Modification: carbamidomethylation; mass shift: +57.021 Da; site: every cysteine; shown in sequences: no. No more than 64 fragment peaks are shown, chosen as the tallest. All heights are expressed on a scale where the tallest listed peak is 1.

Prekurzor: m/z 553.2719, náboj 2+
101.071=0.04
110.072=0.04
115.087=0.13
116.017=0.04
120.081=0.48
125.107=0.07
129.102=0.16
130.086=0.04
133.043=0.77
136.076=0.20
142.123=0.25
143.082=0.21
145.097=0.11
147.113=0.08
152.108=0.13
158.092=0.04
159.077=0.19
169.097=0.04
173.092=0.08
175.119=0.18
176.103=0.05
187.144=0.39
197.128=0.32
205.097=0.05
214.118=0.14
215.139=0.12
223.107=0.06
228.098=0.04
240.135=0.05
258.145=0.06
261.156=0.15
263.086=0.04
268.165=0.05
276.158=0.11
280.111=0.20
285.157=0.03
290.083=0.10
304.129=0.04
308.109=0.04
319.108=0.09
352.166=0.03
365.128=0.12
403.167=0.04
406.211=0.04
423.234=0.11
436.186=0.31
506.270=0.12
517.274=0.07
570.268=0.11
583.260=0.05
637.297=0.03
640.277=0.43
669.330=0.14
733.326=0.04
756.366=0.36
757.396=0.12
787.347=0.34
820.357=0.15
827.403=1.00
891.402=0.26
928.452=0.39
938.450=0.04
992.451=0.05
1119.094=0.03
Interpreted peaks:
- 175.119: y1
- 423.234: y3
- 570.268: y4
- 733.326: y5
- 891.402: y7
- 992.451: y8
- 215.139: b2
- 158.092: y1-NH3
- 406.211: y3-NH3
- 506.270: y4-CH4SO
- 669.330: y5-CH4SO
- 756.366: y6-CH4SO
- 827.403: y7-CH4SO
- 928.452: y8-CH4SO
- 197.128: b2-H2O
- 268.165: b3-H2O
- 187.144: a2
- 120.081: immonium F
- 136.076: immonium Y
Best match: LTASYM[Oxidation]FTR, firm
PTMs: oxidation on M6 | Molecular formula: C49H76N12O15S | Intensity explained: 45% | Protein: Outer membrane protein beta-barrel domain-containing protein (TPE_1439, S6A8J4) | Measured neutral mass: 1104.529 Da
Probable co-eluting peptide: TGCFGFCEK (2+, m/z 553.23): y1 147.113, b2 159.077, y2 276.158, b3 319.108, y3 436.186, y5 640.277, y6 787.347

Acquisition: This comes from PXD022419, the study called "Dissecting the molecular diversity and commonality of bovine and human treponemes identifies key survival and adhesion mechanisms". Sample details: organism: Treponema pedis; material: cell pellet. The digest was prepared with trypsin. Instrument = Q Exactive.